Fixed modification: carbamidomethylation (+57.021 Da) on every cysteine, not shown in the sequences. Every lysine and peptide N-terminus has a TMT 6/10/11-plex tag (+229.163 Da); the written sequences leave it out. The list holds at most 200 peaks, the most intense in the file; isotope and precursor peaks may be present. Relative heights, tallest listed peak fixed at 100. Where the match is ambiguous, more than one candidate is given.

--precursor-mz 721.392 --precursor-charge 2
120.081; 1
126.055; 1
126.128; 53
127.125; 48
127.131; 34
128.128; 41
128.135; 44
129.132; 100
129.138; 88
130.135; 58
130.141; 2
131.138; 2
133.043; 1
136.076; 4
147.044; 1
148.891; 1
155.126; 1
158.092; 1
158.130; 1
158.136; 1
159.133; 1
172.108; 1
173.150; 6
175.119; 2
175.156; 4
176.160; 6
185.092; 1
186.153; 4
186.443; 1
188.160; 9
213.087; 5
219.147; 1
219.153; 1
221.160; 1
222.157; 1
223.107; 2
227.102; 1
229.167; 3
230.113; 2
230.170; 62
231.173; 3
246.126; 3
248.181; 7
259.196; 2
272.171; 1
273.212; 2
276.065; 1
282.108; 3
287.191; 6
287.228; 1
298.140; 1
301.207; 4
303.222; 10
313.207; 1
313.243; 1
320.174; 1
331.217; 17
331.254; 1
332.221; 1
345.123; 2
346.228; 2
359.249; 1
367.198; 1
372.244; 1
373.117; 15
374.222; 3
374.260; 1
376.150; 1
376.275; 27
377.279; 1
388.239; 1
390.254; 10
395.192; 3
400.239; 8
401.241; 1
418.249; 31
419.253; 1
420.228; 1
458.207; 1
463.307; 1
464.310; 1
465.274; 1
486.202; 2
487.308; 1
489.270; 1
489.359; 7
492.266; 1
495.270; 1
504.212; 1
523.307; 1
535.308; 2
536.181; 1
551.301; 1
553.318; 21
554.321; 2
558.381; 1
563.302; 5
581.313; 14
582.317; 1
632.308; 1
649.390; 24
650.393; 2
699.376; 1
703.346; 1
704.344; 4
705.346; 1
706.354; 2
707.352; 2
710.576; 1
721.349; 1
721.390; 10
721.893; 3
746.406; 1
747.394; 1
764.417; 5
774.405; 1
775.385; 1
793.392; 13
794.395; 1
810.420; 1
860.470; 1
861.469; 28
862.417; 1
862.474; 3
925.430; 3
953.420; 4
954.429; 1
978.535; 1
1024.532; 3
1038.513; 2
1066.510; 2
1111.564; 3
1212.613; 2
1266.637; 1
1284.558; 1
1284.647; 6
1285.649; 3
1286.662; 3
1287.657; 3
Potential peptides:
1) TSYPDCIK, probability 99%
Calculated mass: 1440.7688 Da
Cleavages seen: 7 of 7
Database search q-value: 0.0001
Order taken from the database: none
Identified fragments: 376.275 [y_1], 489.359 [y_2], 649.390 [y_3], 764.417 [y_4], 861.469 [y_5], 1024.532 [y_6], 1111.564 [y_7], 331.217 [b_1], 418.249 [b_2], 581.313 [b_3], 793.392 [b_5], 953.420 [b_6], 1066.510 [b_7], 359.249 [y_1-NH3], 746.406 [y_4-H2O], 747.394 [y_4-NH3], 400.239 [b_2-H2O], 563.302 [b_3-H2O], 775.385 [b_5-H2O], 303.222 [a_1], 390.254 [a_2], 553.318 [a_3], 925.430 [a_6], 1038.513 [a_7], 721.390 [prec(2+)], 185.092 [int PD-CO], 213.087 [int PD], 276.065 [int DC], 373.117 [int PDC], 376.150 [int YPD], 486.202 [int PDCI], 536.181 [int YPDC], 133.043 [imm(C(cam))], 136.076 [imm(Y)], 230.170 [intact tag], 126.128 [reporter], 127.125 [reporter], 127.131 [reporter], 128.128 [reporter], 128.135 [reporter], 129.132 [reporter], 129.138 [reporter], 130.135 [reporter], 130.141 [reporter], 131.138 [reporter], 231.173 [intact tag iso1], 332.221 [b_1 iso1], 377.279 [y_1 iso1], 401.241 [b_2-H2O iso1], 419.253 [b_2 iso1], 554.321 [a_3 iso1], 582.317 [b_3 iso1], 650.393 [y_3 iso1], 721.893 [prec(2+) iso1], 794.395 [b_5 iso1], 862.474 [y_5 iso1], 954.429 [b_6 iso1]

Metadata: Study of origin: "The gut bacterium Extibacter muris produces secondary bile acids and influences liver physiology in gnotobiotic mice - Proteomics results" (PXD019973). Origin (species): Mus musculus. Mice were colonized from birth with the minimal microbiota Oligo-MM with or without Extibacter muris and fed a low-fat or high-fat diet for eight weeks. Liver proteomes were measured by TMT-labelled untargeted proteomics to assess the effect of E. muris colonization. The sample: material: liver. Proteins were subjected to digestion with trypsin. The data come from Q Exactive HF.